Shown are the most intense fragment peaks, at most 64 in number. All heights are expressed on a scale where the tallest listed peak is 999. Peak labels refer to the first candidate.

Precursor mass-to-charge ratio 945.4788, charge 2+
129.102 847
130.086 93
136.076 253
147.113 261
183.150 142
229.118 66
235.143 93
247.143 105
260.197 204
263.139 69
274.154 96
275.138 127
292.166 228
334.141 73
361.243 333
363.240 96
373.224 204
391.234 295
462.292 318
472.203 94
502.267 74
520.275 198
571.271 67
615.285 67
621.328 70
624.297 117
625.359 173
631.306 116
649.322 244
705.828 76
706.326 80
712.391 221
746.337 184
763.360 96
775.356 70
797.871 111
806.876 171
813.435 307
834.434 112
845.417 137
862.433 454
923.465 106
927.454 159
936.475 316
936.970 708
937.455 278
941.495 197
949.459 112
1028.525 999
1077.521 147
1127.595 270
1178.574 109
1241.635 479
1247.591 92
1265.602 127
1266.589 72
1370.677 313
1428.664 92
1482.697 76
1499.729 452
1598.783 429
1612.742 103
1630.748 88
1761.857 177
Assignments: 147.113 [y1], 260.197 [y2], 361.243 [y3], 462.292 [y4], 625.359 [y5], 712.391 [y6], 813.435 [y7], 941.495 [y8], 1028.525 [y9], 1127.595 [y10], 1241.635 [y11], 621.328 [y11^2], 1370.677 [y12], 1499.729 [y13], 1598.783 [y14], 1761.857 [y15], 292.166 [b2], 391.234 [b3], 520.275 [b4], 649.322 [b5], 763.360 [b6], 862.433 [b7], 949.459 [b8], 1077.521 [b9], 1178.574 [b10], 1265.602 [b11], 1428.664 [b12], 1630.748 [b14], 129.102 [y1-18], 130.086 [y1-17], 1482.697 [y13-17], 274.154 [b2-18], 275.138 [b2-17], 373.224 [b3-18], 502.267 [b4-18], 631.306 [b5-18], 746.337 [b6-17], 1247.591 [b11-18], 624.297 [b11-18^2], 705.828 [b12-18^2], 706.326 [b12-17^2], 1612.742 [b14-18], 806.876 [b14-18^2], 363.240 [a3], 834.434 [a7], 936.475 [parent-18^2], 936.970 [parent-17^2], 229.118 [internal-VE], 235.143 [internal-YV-28], 263.139 [internal-YV], 472.203 [internal-VEEN], 136.076 [imm(Y)]
Putative peptide: KYVEENVSQTSYTTIK
Certainty: 99%
Runners-up: nothing close
Formula: C83H132N20O30
Monoisotopic mass: 1888.9418 Da
Intensity explained: 89%
Bonds covered: 15 of 15
Neutral mass: 1888.943 Da
Order not fixed by the main ion series: none

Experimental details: The sample: run type: standard. Dissociation method: HCD. Origin: chemical peptide synthesis.